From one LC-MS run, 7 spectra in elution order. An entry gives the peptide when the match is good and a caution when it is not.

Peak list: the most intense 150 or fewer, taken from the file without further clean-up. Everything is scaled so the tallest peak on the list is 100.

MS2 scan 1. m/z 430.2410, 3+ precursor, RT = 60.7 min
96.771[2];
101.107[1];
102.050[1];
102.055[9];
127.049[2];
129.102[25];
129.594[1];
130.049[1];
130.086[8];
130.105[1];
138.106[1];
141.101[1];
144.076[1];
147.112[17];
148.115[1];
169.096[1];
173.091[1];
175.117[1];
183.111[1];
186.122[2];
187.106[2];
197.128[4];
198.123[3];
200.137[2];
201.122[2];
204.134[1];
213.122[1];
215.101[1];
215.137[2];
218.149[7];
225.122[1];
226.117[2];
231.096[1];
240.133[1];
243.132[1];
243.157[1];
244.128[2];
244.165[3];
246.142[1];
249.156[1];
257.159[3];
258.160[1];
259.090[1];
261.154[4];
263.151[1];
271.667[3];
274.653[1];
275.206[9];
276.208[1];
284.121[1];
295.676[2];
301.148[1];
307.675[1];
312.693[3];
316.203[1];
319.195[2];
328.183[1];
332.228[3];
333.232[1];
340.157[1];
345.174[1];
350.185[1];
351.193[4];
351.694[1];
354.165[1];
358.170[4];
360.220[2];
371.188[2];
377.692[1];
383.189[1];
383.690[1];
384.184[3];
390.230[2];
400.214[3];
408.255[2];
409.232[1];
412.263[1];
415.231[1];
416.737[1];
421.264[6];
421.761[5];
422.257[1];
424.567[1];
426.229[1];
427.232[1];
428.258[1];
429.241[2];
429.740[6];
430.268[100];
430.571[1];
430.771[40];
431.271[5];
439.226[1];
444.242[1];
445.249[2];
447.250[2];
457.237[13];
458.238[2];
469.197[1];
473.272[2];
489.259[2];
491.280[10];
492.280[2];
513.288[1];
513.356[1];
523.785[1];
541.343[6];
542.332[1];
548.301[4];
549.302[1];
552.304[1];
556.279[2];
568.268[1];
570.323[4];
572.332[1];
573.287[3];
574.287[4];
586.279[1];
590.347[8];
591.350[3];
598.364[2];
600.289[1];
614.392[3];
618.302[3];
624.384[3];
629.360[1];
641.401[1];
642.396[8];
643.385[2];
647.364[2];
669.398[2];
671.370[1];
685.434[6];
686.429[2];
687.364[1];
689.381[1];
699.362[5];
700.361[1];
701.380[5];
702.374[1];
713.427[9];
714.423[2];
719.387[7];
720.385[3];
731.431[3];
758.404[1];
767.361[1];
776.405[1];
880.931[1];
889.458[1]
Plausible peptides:
* [Carbamidomethyl]-GKDVIEVTDKK [0.45]
* GKD[Carbamidomethyl]VIEVTDKK [0.20]
* GK[Carbamidomethyl]DVIEVTDKK [0.05]
Annotated peaks under the best match:
101.11 → immonium K
102.06 → immonium E
129.10 → y1-18
129.59 → y2-17^2
130.09 → y1-17
138.11 → y2^2
147.11 → y1
148.12 → y1 13C
187.11 → y3-17^2
226.12 → b2-17
246.14 → y4^2
275.21 → y2
276.21 → y2 13C
295.68 → y5^2
328.18 → internal DVI
340.16 → b3-18
345.17 → internal TDK
350.19 → b6^2
351.19 → y6-18^2
351.69 → y6-18^2 13C
358.17 → b3
390.23 → y3
416.74 → y7^2
424.57 → p-17^3
429.24 → a4
439.23 → b4-18
444.24 → internal VTDK
457.24 → b4
458.24 → b4 13C
473.27 → y4-18
491.28 → y4
492.28 → y4 13C
523.79 → y9^2
552.30 → b5-18
570.32 → b5
572.33 → y5-18
590.35 → y5
591.35 → y5 13C
671.37 → a6
699.36 → b6
700.36 → b6 13C
701.38 → y6-18
719.39 → y6
720.39 → y6 13C

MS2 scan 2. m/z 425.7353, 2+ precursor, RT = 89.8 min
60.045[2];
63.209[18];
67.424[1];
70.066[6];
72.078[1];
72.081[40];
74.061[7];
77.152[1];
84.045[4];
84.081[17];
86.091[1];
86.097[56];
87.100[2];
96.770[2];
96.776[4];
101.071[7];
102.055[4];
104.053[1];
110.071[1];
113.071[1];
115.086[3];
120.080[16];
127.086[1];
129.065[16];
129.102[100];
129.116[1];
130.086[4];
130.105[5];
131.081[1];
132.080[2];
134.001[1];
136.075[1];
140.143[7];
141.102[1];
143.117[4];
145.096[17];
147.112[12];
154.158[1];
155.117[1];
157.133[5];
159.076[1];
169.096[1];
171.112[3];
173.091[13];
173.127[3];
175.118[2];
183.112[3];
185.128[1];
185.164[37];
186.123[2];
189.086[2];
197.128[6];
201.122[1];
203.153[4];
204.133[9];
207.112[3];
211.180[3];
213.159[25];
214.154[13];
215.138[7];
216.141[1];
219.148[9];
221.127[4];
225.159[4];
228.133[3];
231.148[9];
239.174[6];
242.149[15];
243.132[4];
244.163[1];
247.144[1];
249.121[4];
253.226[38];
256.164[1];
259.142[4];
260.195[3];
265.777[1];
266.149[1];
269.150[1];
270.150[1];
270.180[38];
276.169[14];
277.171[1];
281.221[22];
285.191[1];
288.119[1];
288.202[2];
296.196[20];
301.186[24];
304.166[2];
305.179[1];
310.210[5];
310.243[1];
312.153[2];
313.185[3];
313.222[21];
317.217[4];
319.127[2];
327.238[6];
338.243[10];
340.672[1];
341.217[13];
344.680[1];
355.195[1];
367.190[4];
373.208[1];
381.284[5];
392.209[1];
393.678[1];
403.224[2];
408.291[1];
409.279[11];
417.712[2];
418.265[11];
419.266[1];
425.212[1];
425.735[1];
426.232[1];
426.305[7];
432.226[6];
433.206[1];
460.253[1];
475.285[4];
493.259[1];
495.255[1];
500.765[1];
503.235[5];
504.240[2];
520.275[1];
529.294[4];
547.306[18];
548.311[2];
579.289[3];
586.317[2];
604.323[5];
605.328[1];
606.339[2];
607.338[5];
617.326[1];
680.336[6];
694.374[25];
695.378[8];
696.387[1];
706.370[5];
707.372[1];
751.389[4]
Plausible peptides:
* [Carbamidomethyl]-VFETGIK [0.75]
Annotated peaks:
72.08 → immonium V
74.06 → immonium T
84.05 → immonium E-18
84.08 → immonium K-17
86.10 → immonium L/I
87.10 → immonium L/I 13C
102.06 → immonium E
120.08 → immonium F
129.10 → a1
130.09 → y1-17
130.11 → a1 13C
147.11 → y1
201.12 → y4-17^2
260.20 → y2
276.17 → a2
277.17 → a2 13C
288.12 → internal ETG
304.17 → b2
317.22 → y3
418.27 → y4
419.27 → y4 13C
425.74 → p^2
433.21 → b3
529.29 → y5-18
547.31 → y5
548.31 → y5 13C
694.37 → y6
695.38 → y6 13C
696.39 → y6 13C2

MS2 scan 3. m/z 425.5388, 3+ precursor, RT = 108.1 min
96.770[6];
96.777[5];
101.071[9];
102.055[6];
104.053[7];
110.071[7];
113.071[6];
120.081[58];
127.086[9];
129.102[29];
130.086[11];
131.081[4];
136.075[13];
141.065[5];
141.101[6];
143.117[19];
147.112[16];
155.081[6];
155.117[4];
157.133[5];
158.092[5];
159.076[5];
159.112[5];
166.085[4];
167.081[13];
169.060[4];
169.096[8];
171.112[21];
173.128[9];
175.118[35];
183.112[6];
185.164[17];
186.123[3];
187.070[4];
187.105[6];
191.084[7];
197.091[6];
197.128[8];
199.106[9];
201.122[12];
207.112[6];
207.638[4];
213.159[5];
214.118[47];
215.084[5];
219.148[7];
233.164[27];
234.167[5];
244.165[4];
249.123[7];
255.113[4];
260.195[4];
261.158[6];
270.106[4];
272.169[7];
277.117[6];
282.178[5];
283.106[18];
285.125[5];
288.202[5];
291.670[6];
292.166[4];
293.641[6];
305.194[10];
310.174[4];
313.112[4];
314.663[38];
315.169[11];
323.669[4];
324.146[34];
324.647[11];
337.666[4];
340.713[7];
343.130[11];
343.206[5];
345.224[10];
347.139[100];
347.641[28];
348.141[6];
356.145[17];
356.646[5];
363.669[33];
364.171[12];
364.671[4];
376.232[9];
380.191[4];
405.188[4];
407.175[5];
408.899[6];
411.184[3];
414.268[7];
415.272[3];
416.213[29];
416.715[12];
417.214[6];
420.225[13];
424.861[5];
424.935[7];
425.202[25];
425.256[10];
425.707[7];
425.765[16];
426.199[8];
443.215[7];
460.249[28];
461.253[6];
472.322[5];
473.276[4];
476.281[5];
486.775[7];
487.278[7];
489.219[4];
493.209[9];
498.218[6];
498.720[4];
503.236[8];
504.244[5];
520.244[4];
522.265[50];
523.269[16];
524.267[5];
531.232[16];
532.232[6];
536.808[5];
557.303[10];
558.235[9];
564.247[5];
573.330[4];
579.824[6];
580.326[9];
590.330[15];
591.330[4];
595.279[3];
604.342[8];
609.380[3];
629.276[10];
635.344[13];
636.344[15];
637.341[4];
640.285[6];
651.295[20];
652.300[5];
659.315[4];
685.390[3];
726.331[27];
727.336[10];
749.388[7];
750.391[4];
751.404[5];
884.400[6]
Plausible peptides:
* LFEGTPADMHR at M+1 [0.95]
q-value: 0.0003
Annotated peaks:
102.06 → immonium E
104.05 → immonium M
110.07 → immonium H
120.08 → immonium F
158.09 → y1-17
175.12 → y1
233.16 → a2
234.17 → a2 13C
261.16 → b2
363.67 → y6^2
364.17 → y6^2 13C
364.67 → y6^2 13C2
405.19 → y7-18^2
425.20 → p^3
443.22 → y3
498.22 → y9-18^2
498.72 → y9-18^2 13C
558.24 → y4
629.28 → y5
726.33 → y6
727.34 → y6 13C
884.40 → y8

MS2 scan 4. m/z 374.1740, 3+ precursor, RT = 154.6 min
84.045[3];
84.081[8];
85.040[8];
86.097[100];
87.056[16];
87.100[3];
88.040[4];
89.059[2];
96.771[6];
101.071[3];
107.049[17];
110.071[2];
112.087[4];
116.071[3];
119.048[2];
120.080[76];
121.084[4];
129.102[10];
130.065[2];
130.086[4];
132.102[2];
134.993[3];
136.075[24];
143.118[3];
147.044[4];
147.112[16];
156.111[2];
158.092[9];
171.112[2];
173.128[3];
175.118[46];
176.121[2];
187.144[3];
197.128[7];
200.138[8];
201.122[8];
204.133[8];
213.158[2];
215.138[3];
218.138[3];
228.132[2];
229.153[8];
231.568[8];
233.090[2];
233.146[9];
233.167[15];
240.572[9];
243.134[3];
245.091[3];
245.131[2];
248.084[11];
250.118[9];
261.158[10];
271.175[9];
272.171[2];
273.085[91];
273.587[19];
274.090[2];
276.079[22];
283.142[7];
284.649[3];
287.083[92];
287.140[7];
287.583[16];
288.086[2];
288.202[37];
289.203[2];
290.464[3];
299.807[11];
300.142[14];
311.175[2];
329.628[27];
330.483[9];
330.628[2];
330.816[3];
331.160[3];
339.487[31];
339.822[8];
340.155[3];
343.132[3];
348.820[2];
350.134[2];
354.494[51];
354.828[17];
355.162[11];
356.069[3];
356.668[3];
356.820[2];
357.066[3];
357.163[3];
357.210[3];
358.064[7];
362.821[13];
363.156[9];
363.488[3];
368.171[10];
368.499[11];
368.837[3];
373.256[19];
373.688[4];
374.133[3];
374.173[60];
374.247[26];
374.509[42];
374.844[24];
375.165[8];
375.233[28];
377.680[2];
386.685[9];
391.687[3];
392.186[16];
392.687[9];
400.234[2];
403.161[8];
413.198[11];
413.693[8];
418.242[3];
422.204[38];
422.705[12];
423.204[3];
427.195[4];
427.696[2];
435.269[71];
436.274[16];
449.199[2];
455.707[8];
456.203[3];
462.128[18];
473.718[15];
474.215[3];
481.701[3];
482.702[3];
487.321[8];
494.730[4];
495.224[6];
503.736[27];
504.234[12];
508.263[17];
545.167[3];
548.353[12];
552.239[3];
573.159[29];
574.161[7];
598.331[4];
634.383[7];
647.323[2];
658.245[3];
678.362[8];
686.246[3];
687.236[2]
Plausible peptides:
* NYAGEIFLR and a calcium ion in place of two protons (+37.947 Da), position not fixed by the fragments [0.90]
Annotated peaks:
86.10 → immonium L/I
87.06 → a1
87.10 → immonium L/I 13C
112.09 → immonium R-17
120.08 → immonium F
121.08 → immonium F 13C
136.08 → immonium Y
158.09 → y1-17
175.12 → y1
176.12 → y1 13C
218.14 → y3^2
250.12 → a2
261.16 → internal IF
271.18 → y2-17
288.20 → y2
289.20 → y2 13C
368.17 → p-18^3
368.50 → p-17^3
368.84 → p-17^3 13C
374.17 → p^3
374.51 → p^3 13C
374.84 → p^3 13C2
377.68 → y6-18^2
386.69 → y6^2
413.20 → y7-18^2
413.69 → y7-17^2
418.24 → y3-17
422.20 → y7^2
422.71 → y7^2 13C
423.20 → y7^2 13C2
435.27 → y3
436.27 → y3 13C
494.73 → y8-18^2
495.22 → y8-17^2
503.74 → y8^2
504.23 → y8^2 13C
545.17 → a5
548.35 → y4
573.16 → b5
574.16 → b5 13C
658.25 → a6
686.25 → b6

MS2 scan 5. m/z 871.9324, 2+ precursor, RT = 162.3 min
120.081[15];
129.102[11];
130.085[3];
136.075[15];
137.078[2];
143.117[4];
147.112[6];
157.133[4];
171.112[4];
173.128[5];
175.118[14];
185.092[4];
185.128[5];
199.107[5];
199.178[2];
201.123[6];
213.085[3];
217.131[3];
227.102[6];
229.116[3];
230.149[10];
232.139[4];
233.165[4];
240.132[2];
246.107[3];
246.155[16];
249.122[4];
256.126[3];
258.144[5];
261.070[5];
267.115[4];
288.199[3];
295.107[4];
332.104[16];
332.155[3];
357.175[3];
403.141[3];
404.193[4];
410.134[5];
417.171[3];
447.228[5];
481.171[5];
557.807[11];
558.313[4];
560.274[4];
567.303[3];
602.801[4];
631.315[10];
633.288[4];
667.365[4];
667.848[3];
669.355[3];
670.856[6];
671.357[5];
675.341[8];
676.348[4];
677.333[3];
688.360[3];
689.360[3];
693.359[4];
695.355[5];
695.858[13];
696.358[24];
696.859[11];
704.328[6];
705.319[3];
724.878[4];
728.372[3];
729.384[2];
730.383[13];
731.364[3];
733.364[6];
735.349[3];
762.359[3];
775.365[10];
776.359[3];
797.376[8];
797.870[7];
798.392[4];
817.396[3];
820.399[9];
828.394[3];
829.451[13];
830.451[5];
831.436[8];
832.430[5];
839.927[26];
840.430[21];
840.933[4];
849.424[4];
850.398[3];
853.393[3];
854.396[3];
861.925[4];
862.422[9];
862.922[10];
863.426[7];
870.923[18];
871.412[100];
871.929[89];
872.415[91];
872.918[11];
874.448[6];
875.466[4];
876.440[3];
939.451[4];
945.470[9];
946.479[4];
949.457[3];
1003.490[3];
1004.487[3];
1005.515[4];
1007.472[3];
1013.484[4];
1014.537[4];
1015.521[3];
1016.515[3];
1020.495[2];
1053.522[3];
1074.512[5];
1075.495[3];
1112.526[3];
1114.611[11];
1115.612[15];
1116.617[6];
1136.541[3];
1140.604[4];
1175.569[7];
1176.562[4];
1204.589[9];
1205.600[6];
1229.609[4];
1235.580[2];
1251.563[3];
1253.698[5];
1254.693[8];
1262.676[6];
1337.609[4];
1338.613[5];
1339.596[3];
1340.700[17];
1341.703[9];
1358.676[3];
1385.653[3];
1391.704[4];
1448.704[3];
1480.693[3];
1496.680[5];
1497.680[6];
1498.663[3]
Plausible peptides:
* M[Oxidation]FDAFTK[Carbamidomethyl]VVAQADAR [0.75]
Annotated peaks:
120.08 → immonium F
175.12 → y1
246.16 → y2
267.12 → a2
295.11 → b2
357.18 → y7-17^2
410.13 → b3
481.17 → b4
560.27 → y5
631.32 → y6
667.37 → y12^2
724.88 → y13^2
730.38 → y7
776.36 → b14-17^2
829.45 → y8
830.45 → y8 13C
839.93 → p-64^2
840.43 → p-64^2 13C
840.93 → p-64^2 13C2
871.93 → p^2
1013.48 → b8
1112.53 → b9
1115.61 → y10
1116.62 → y10 13C
1262.68 → y11
1480.69 → b13-17
1497.68 → b13

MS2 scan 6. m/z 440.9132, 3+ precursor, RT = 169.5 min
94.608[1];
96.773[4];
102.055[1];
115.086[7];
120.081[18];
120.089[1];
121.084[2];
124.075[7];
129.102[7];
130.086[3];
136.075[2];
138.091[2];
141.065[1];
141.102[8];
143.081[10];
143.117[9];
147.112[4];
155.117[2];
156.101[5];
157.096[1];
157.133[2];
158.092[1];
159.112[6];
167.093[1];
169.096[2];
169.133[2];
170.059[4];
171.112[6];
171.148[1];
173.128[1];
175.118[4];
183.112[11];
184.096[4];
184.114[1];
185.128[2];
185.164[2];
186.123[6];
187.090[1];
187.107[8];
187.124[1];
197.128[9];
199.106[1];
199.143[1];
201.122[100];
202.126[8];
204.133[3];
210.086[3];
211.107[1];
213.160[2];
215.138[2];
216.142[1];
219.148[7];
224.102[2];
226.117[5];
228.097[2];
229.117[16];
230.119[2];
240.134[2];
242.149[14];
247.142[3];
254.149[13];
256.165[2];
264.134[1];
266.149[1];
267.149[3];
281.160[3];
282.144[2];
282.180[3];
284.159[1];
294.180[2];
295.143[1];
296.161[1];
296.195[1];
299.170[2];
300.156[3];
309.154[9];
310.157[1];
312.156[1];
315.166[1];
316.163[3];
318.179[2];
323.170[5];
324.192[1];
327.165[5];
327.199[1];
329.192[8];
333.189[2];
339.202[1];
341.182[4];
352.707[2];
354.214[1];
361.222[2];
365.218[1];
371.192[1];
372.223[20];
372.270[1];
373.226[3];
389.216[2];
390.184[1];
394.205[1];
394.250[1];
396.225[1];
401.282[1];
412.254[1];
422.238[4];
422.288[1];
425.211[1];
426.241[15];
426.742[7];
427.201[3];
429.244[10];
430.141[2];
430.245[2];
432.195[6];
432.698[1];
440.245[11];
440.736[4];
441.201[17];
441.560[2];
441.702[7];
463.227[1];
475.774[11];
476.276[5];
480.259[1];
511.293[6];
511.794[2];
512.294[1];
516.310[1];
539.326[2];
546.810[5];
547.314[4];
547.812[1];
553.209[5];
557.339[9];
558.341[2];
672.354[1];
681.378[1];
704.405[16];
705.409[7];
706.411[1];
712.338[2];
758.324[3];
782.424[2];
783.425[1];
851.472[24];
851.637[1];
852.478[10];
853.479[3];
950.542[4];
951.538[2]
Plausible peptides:
* DLAAVFFK[Carbamidomethyl]PQK [0.70]
Annotated peaks:
115.09 → internal AA-28
120.08 → immonium F
121.08 → immonium F 13C
129.10 → y1-18
130.09 → y1-17
138.09 → y2^2
143.08 → internal AA
143.12 → internal AV-28
147.11 → y1
157.13 → internal LA-28
171.11 → internal AV
185.13 → internal LA
201.12 → a2
202.13 → a2 13C
211.11 → b2-18
219.15 → internal VF-28
226.12 → internal PQ
229.12 → b2
230.12 → b2 13C
242.15 → internal AAV
247.14 → internal VF
256.17 → internal LAA
267.15 → internal FF-28
282.14 → b3-18
295.14 → internal FF
300.16 → b3
318.18 → internal AVF
333.19 → internal FK[Carbamidomethyl]
352.71 → y5^2
354.21 → y3-18
371.19 → b4
372.22 → y3
373.23 → y3 13C
389.22 → internal AAVF
426.24 → y6^2
426.74 → y6^2 13C
430.25 → internal FK[Carbamidomethyl]P
475.77 → y7^2
476.28 → y7^2 13C
480.26 → internal FFK[Carbamidomethyl]
511.29 → y8^2
511.79 → y8^2 13C
512.29 → y8^2 13C2
539.33 → y4-18
546.81 → y9^2
547.31 → y9^2 13C
547.81 → y9^2 13C2
557.34 → y4
558.34 → y4 13C
704.41 → y5
705.41 → y5 13C
706.41 → y5 13C2
851.47 → y6
852.48 → y6 13C
853.48 → y6 13C2
950.54 → y7
951.54 → y7 13C

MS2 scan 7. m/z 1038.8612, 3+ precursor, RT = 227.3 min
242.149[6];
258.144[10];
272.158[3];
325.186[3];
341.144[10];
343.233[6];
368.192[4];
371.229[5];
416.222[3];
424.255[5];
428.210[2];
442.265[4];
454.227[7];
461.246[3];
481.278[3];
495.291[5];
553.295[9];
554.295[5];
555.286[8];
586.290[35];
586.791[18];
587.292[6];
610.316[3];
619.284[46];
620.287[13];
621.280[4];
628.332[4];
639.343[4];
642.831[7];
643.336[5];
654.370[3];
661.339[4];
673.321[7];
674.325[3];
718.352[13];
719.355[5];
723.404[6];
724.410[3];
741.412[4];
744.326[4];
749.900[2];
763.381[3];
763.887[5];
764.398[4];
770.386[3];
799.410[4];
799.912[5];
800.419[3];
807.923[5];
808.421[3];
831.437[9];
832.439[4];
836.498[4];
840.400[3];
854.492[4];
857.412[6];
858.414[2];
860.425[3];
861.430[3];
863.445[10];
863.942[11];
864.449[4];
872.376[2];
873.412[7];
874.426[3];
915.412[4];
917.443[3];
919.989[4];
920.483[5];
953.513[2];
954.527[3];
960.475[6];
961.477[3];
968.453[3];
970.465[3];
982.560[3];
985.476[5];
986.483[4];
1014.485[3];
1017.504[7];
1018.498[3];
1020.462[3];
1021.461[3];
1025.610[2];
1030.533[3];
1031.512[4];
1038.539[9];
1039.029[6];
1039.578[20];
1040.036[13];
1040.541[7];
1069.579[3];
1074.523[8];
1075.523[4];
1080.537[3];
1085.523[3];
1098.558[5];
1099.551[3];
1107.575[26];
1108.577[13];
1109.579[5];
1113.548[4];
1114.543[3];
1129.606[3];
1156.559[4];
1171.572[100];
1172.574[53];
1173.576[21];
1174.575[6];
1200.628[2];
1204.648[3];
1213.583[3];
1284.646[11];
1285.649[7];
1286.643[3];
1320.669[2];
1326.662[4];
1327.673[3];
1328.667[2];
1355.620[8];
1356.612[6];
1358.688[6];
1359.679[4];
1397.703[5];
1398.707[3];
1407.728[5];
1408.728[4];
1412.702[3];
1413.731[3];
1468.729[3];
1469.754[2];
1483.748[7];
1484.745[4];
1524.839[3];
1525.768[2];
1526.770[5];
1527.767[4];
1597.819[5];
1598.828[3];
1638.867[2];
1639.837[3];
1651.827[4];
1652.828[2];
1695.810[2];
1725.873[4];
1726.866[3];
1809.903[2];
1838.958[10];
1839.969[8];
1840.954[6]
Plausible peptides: no confident match

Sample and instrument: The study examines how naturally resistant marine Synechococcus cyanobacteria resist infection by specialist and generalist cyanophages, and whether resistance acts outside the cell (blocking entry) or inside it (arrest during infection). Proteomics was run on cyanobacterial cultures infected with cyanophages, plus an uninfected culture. Enzyme used for proteolysis: trypsin. Fragmentation by HCD; spectra measured on Q Exactive.